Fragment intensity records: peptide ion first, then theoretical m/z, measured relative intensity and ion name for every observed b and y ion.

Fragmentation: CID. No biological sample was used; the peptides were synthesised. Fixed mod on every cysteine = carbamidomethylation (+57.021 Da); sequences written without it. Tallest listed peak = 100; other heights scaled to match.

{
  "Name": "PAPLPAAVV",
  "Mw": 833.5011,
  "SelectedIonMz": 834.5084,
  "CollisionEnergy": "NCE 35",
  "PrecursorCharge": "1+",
  "ms2": {"266.150": [3, "b3"],"379.234": [25, "b4"],"456.282": [69, "y5"],"476.287": [3, "b5"],"547.324": [12, "b6"],"569.366": [2, "y6"],"618.361": [44, "b7"],"666.419": [81, "y7"],"717.429": [100, "b8"],"737.456": [4, "y8"]}
}

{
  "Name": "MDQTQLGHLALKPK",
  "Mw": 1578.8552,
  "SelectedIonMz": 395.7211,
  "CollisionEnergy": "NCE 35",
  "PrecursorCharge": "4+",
  "ms2": {"244.166": [4, "y2"],"247.075": [5, "b2"],"269.513": [2, "y7^3+"],"288.520": [5, "y8^3+"],"326.215": [6, "y9^3+"],"335.237": [1, "y6^2+"],"368.901": [6, "y10^3+"],"372.261": [2, "y3"],"375.133": [12, "b3"],"402.584": [2, "y11^3+"],"403.766": [3, "y7^2+"],"432.277": [64, "y8^2+"],"445.270": [9, "y12^3+"],"446.240": [6, "b12^3+"],"476.181": [9, "b4"],"478.590": [8, "b13^3+"],"483.612": [59, "y13^3+"],"485.345": [3, "y4"],"488.819": [100, "y9^2+"],"552.848": [13, "y10^2+"],"556.382": [3, "y5"],"603.372": [10, "y11^2+"],"604.240": [20, "b5"],"604.808": [5, "b11^2+"],"669.466": [2, "y6"]}
}

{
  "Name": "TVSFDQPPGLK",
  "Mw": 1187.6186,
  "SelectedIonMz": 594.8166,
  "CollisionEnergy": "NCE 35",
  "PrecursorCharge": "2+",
  "ms2": {"201.123": [14, "b2"],"288.155": [4, "b3"],"414.271": [3, "y4"],"435.224": [1, "b4"],"494.759": [41, "y9^2+"],"511.324": [37, "y5"],"544.293": [2, "y10^2+"],"550.251": [9, "b5"],"639.382": [12, "y6"],"678.309": [12, "b6"],"754.409": [20, "y7"],"901.478": [12, "y8"],"988.510": [100, "y9"],"1042.520": [4, "b10"]}
}

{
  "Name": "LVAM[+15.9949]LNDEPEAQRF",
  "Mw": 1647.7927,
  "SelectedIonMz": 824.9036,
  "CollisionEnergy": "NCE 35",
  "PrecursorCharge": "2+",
  "ms2": {"322.187": [12, "y2"],"431.232": [5, "b4"],"450.246": [13, "y3"],"521.283": [12, "y4"],"544.316": [8, "b5"],"609.791": [1, "y10^2+"],"650.326": [3, "y5"],"658.359": [7, "b6"],"683.309": [9, "y11^2+"],"718.827": [51, "y12^2+"],"742.364": [43, "b13^2+"],"747.378": [100, "y6"],"768.362": [4, "y13^2+"],"773.386": [21, "b7"],"876.421": [24, "y7"],"902.429": [27, "b8"],"991.448": [18, "y8"],"1105.491": [28, "y9"],"1128.524": [7, "b10"],"1199.561": [9, "b11"],"1218.575": [16, "y10"],"1327.620": [12, "b12"],"1365.610": [3, "y11"],"1436.647": [4, "y12"]}
}

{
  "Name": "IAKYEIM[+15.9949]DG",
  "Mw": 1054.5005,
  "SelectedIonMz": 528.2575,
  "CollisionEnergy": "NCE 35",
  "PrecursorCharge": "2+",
  "ms2": {"185.128": [30, "b2"],"191.066": [19, "y2"],"238.647": [3, "b4^2+"],"313.223": [11, "b3"],"338.102": [59, "y3"],"359.710": [3, "b6^2+"],"433.228": [30, "b7^2+"],"436.197": [8, "y7^2+"],"451.186": [52, "y4"],"471.715": [8, "y8^2+"],"476.287": [27, "b4"],"490.742": [100, "b8^2+"],"580.228": [8, "y5"],"605.329": [53, "b5"],"718.413": [77, "b6"],"743.292": [42, "y6"],"865.449": [75, "b7"],"871.387": [92, "y7"],"942.424": [31, "y8"]}
}

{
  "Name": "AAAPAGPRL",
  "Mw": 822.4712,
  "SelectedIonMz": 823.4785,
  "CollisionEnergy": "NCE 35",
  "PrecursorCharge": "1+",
  "ms2": {"439.230": [20, "b6"],"442.277": [30, "y4"],"610.367": [80, "y6"],"681.404": [30, "y7"],"692.384": [100, "b8"]}
}

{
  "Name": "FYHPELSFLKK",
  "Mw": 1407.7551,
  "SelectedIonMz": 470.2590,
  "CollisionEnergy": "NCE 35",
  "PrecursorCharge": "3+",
  "ms2": {"147.113": [6, "y1"],"268.184": [9, "y4^2+"],"275.208": [3, "y2"],"311.139": [23, "b2"],"337.650": [4, "b5^2+"],"368.242": [42, "y6^2+"],"388.292": [14, "y3"],"394.192": [6, "b6^2+"],"432.763": [4, "y7^2+"],"437.708": [12, "b7^2+"],"448.198": [40, "b3"],"481.289": [45, "y8^2+"],"511.243": [3, "b8^2+"],"535.360": [26, "y4"],"545.251": [2, "b4"],"549.819": [100, "y9^2+"],"567.785": [6, "b9^2+"],"622.392": [19, "y5"],"631.832": [47, "b10^2+"],"674.293": [23, "b5"],"735.476": [6, "y6"],"787.377": [8, "b6"],"864.519": [3, "y7"],"874.409": [5, "b7"],"961.572": [7, "y8"],"1021.478": [2, "b8"],"1134.562": [3, "b9"]}
}

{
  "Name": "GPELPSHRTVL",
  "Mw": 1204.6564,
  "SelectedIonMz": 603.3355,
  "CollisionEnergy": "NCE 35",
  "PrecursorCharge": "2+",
  "ms2": {"284.124": [21, "b3"],"397.208": [9, "b4"],"405.235": [6, "y7^2+"],"437.730": [2, "b8^2+"],"461.777": [13, "y8^2+"],"488.319": [16, "y4"],"494.261": [2, "b5"],"526.298": [3, "y9^2+"],"537.788": [40, "b10^2+"],"574.825": [4, "y10^2+"],"581.293": [3, "b6"],"625.378": [4, "y5"],"712.410": [5, "y6"],"718.352": [3, "b7"],"809.463": [100, "y7"],"874.453": [2, "b8"],"922.547": [9, "y8"],"1051.589": [2, "y9"]}
}

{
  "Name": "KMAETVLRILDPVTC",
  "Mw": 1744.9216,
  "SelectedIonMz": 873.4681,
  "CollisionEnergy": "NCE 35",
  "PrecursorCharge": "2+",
  "ms2": {"280.096": [12, "y2"],"379.165": [1, "y3"],"476.217": [36, "y4"],"561.270": [1, "b5"],"578.350": [1, "b10^2+"],"591.244": [15, "y5"],"635.863": [9, "b11^2+"],"660.339": [3, "b6"],"684.389": [4, "b12^2+"],"704.328": [2, "y6"],"733.924": [32, "b13^2+"],"773.423": [4, "b7"],"784.447": [50, "b14^2+"],"817.412": [3, "y7"],"929.524": [7, "b8"],"973.514": [6, "y8"],"1042.608": [8, "b9"],"1086.598": [7, "y9"],"1155.692": [43, "b10"],"1185.666": [3, "y10"],"1270.719": [100, "b11"],"1286.714": [5, "y11"],"1367.771": [2, "b12"],"1415.756": [1, "y12"],"1466.840": [8, "b13"],"1486.793": [3, "y13"],"1567.888": [2, "b14"],"1617.834": [2, "y14"]}
}

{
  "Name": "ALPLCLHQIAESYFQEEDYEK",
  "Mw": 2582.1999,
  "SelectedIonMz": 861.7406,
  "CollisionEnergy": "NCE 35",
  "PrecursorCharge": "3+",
  "ms2": {"276.155": [6, "y2"],"277.626": [4, "y4^2+"],"282.181": [1, "b3"],"342.148": [2, "y5^2+"],"395.265": [4, "b4"],"403.223": [4, "b7^2+"],"439.219": [14, "y3"],"467.252": [4, "b8^2+"],"470.698": [9, "y7^2+"],"523.794": [7, "b9^2+"],"544.233": [15, "y8^2+"],"554.246": [32, "y4"],"555.296": [10, "b5"],"559.313": [12, "b10^2+"],"623.834": [26, "b11^2+"],"625.764": [16, "y9^2+"],"667.350": [21, "b12^2+"],"668.380": [10, "b6"],"669.280": [15, "y10^2+"],"683.288": [35, "y5"],"733.802": [16, "y11^2+"],"748.882": [33, "b13^2+"],"769.320": [15, "y12^2+"],"805.439": [20, "b7"],"812.331": [67, "y6"],"822.416": [57, "b14^2+"],"825.862": [23, "y13^2+"],"886.445": [25, "b15^2+"],"889.891": [5, "y14^2+"],"933.497": [17, "b8"],"940.389": [56, "y7"],"950.967": [31, "b16^2+"],"958.421": [9, "y15^2+"],"1014.963": [14, "y16^2+"],"1015.488": [47, "b17^2+"],"1046.582": [14, "b9"],"1073.001": [17, "b18^2+"],"1087.458": [100, "y8"],"1094.978": [7, "y17^2+"],"1117.619": [15, "b10"],"1151.520": [11, "y18^2+"],"1154.533": [31, "b19^2+"],"1200.047": [69, "y19^2+"],"1219.054": [31, "b20^2+"],"1246.661": [14, "b11"],"1250.521": [17, "y9"],"1256.589": [2, "y20^2+"],"1333.693": [10, "b12"],"1337.553": [14, "y10"],"1466.596": [7, "y11"],"1496.757": [10, "b13"],"1537.633": [2, "y12"],"1643.825": [4, "b14"]}
}

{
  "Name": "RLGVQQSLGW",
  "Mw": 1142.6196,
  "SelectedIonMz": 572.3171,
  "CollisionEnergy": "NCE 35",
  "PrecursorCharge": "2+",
  "ms2": {"205.097": [22, "y1"],"262.119": [59, "y2"],"270.192": [3, "b2"],"327.214": [1, "b3"],"375.203": [8, "y3"],"385.219": [2, "b7^2+"],"426.282": [18, "b4"],"441.761": [4, "b8^2+"],"462.235": [15, "y4"],"470.272": [15, "b9^2+"],"554.341": [36, "b5"],"590.293": [10, "y5"],"682.399": [21, "b6"],"718.352": [11, "y6"],"769.432": [16, "b7"],"874.442": [3, "y8"],"882.516": [100, "b8"],"939.537": [49, "b9"]}
}